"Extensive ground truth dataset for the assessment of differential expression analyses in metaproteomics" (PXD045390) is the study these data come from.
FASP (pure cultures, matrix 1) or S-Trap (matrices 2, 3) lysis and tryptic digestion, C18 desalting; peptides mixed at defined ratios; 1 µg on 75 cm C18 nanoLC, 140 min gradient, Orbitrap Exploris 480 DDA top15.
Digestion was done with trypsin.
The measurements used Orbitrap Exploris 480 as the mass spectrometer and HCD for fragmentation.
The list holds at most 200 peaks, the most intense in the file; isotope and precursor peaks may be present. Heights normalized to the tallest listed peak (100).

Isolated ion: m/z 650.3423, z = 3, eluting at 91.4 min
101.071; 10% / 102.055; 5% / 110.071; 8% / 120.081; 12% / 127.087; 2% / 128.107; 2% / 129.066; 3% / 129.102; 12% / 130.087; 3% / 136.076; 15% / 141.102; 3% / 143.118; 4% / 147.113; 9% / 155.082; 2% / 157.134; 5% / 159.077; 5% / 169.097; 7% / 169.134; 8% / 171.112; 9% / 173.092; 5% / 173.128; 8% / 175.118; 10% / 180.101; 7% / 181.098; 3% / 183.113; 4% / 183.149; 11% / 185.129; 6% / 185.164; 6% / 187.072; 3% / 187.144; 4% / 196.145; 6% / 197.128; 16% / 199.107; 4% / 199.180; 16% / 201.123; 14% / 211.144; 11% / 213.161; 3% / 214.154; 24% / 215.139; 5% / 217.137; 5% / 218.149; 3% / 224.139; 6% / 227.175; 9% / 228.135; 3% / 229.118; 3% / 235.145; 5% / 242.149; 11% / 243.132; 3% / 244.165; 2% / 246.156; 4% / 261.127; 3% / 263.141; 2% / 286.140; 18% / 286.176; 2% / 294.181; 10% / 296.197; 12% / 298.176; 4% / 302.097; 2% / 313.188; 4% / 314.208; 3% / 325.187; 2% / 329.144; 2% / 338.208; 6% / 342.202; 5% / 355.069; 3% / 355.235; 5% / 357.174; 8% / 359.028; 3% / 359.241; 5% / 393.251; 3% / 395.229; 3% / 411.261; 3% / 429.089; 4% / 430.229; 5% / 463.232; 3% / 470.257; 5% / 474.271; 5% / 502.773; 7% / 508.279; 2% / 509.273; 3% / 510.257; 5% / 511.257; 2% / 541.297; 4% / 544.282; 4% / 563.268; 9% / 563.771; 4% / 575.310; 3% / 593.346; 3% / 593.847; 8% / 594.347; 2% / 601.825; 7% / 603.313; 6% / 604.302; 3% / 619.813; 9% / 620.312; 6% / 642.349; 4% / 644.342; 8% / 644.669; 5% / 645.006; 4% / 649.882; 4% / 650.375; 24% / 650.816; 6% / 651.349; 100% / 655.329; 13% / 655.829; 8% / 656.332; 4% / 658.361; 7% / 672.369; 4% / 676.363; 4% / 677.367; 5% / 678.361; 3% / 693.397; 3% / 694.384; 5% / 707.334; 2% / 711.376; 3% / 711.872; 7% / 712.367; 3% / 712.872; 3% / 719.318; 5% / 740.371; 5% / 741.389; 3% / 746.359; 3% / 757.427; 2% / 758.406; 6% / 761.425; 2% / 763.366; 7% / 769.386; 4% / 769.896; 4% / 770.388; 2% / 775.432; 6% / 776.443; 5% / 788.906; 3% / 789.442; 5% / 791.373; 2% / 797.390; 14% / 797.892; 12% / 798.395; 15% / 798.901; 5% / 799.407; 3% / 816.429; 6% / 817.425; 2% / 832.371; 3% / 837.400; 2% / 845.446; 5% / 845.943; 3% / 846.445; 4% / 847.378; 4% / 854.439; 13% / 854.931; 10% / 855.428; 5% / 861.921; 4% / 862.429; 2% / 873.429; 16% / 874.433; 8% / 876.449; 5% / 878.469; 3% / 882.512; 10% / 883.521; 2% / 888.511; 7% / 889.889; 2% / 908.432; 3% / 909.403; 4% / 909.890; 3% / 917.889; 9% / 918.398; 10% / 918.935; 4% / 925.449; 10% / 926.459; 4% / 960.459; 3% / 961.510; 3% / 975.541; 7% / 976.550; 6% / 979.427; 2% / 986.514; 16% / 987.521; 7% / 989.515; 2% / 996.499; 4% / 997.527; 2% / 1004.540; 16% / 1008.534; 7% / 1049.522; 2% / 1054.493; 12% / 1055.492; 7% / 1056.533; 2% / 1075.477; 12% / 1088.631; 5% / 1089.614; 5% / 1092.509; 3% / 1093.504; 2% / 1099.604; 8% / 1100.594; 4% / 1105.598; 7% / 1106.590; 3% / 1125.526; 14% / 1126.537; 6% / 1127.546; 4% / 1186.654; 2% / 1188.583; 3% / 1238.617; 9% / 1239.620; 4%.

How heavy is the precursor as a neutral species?
It comes to 1948.005 Da, via (m/z − 1.00728) × 3.

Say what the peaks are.
* 101.07 = a1
* 102.06 = Imm-E
* 110.07 = Imm-H
* 175.12 = y1
* 214.15 = a2
* 224.14 = b2-H2O
* 242.15 = b2
* 246.16 = y2
* 286.14 = internal LGD
* 329.14 = internal AEQ
* 338.21 = b3-NH3
* 355.24 = b3
* 359.24 = y3
* 395.23 = b4-NH3
* 463.23 = y8++
* 474.27 = y4
* 509.27 = b5-H2O
* 510.26 = b5-NH3
* 511.26 = b5-NH3 isotope
* 563.27 = y10++
* 563.77 = y10++ isotope
* 603.31 = y5
* 619.81 = y11++
* 620.31 = y11++ isotope
* 644.34 = precursor-H2O+++
* 644.67 = precursor-NH3+++
* 645.01 = precursor-NH3+++ isotope
* 655.33 = y12++
* 655.83 = y12++ isotope
* 656.33 = y12++ 2nd isotope
* 693.40 = b7-H2O
* 694.38 = b7-NH3
* 711.87 = y13++
* 740.37 = y6
* 769.39 = y14++
* 797.39 = y7
* 854.44 = y16++
* 908.43 = y8-NH3
* 925.45 = y8
* 926.46 = y8 isotope
* 1054.49 = y9
* 1055.49 = y9 isotope
* 1125.53 = y10
* 1126.54 = y10 isotope
* 1127.55 = y10 2nd isotope
* 1238.62 = y11
* 1239.62 = y11 isotope

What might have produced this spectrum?
QLLGDLALAEQGHEDIAR - very strong, 99%
Probably mixed in: VTILDTINPDAK (2+), giving y1 147.11, b2 201.12, y2 218.15, b3 314.21, y4 430.23, y7 758.41, y8 873.43, y9 986.51, y10 1099.60